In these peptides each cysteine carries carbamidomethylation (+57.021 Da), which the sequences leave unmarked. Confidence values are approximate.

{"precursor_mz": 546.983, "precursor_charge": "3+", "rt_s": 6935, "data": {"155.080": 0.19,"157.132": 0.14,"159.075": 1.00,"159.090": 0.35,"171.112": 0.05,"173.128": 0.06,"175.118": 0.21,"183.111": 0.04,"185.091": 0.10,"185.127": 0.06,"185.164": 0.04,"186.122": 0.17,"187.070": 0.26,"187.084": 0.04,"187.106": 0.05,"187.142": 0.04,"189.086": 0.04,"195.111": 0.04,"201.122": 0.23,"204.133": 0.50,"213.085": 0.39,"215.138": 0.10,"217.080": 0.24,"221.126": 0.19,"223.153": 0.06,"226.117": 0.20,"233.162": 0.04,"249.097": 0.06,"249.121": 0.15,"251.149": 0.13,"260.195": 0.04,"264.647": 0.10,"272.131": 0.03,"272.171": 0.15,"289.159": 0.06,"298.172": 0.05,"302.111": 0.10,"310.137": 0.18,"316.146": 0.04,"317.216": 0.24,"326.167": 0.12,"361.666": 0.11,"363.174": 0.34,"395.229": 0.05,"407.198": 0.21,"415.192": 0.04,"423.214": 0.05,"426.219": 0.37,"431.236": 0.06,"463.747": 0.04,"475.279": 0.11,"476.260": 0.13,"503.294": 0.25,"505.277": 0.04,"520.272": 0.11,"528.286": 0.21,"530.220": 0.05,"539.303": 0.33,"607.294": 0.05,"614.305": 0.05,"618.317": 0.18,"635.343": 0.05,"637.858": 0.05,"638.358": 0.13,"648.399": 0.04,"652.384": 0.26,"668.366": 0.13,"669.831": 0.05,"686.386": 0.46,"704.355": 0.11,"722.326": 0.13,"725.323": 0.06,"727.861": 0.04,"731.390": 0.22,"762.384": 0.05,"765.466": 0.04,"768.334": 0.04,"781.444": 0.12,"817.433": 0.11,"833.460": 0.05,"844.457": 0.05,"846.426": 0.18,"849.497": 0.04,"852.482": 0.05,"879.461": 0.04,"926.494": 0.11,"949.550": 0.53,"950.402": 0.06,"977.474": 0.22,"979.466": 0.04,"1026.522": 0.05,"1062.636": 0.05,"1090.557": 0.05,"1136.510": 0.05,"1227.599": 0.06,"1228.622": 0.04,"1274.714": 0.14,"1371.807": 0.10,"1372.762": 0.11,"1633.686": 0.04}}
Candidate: IGPPPDLPSLLLHNR
Match confidence: 0.99
Chemical formula: C75H123N21O20
Measured neutral mass: 1637.927 Da
Residues the ladder does not order: I1-G2, P5-D6, P8-S9
Peak identities:
* 175.118 = y1
* 289.159 = y2
* 426.219 = y3
* 539.303 = y4
* 652.384 = y5
* 765.466 = y6
* 949.550 = y8
* 475.279 = y8 2+
* 1062.636 = y9
* 1274.714 = y11
* 637.858 = y11 2+
* 686.386 = y12 2+
* 171.112 = b2
* 272.131 = y2-NH3
* 298.172 = internal-LPS
* 310.137 = internal-PPD
* 326.167 = internal-PDL
* 520.272 = internal-PPPDL

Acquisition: The proteins had been digested by trypsin. The instrument in this experiment was Q Exactive; ions were fragmented by HCD.